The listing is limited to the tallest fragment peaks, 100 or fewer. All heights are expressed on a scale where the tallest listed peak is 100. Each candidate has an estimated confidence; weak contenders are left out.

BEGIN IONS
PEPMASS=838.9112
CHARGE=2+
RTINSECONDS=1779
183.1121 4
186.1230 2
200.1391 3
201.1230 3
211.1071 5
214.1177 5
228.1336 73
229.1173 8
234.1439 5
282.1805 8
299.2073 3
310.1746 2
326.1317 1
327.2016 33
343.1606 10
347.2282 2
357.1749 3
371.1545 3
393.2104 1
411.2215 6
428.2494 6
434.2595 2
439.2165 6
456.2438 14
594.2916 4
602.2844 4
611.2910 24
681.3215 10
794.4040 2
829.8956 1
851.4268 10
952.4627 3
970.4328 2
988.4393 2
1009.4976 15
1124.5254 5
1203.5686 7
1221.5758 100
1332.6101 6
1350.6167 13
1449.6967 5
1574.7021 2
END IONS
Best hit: LNVEPDGTGLSC[Carbamidomethyl]SLSK
Certainty: very strong
Molecular formula: C69H117N19O27S
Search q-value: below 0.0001
Species: Nezara viridula
Observed mass: 1675.808 Da
Assigned peaks: y2 234.14 | y3 347.23 | y4 434.26 | y5 594.29 | y6 681.32 | y7 794.40 | y8 851.43 | y10 1009.50 | y11 1124.53 | y12 1221.58 | y12++ 611.29 | y13 1350.62 | y14 1449.70 | b2 228.13 | b3 327.20 | b4 456.24 | y12-H2O 1203.57 | y12-H2O++ 602.28 | y13-H2O 1332.61 | b2-NH3 211.11 | b3-NH3 310.17 | b4-NH3 439.22 | a2 200.14 | a3 299.21 | a4 428.25 | internal-LS-H2O 183.11 | internal-NV-CO 186.12 | internal-LS 201.12 | internal-NV 214.12 | internal-VE 229.12 | internal-NVE 343.16 | internal-PDGT 371.15

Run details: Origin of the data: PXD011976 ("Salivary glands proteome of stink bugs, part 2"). The sample was taken from Nezara viridula. The sample: material: salivary glands; sex and stage: mature female; extract: soluble protein extract, trypsin digest. The peptides result from digestion with trypsin. Instrument = Q Exactive Plus.